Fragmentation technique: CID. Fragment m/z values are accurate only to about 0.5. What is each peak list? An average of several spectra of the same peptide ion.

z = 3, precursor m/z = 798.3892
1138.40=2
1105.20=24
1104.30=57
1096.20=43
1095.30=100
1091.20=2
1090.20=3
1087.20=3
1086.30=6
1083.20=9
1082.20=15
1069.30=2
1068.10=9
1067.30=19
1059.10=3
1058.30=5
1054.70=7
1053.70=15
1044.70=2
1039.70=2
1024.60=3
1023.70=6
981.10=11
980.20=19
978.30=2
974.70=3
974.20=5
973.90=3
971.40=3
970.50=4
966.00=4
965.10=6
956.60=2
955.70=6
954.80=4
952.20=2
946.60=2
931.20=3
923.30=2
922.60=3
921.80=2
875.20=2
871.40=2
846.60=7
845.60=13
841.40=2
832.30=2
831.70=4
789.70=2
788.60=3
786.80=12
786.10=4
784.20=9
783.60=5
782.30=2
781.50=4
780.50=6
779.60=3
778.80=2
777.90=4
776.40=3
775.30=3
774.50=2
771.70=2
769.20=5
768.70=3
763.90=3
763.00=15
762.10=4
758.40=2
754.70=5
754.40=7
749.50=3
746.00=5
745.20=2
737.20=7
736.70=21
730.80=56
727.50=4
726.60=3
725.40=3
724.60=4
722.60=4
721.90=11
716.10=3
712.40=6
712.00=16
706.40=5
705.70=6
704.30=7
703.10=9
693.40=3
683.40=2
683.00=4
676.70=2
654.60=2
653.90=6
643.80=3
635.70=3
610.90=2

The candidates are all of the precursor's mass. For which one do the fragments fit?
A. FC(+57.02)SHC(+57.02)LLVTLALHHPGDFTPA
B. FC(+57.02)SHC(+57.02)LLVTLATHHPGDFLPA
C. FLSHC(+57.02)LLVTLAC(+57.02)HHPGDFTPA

C. Matched b and y ions: 11 for A, 5 for B and 19 for C.

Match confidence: 0.99
Assignments:
- y10, 1138.40
- y19^2, 1067.30
- b7, 871.40
- b8, 970.50
- b14^2, 845.60
- b17^2, 980.20
- b18^2, 1053.70
- b19^2, 1104.30
- b19^3, 736.70
- b19-H2O^2, 1095.30
- b8 M+1, 971.40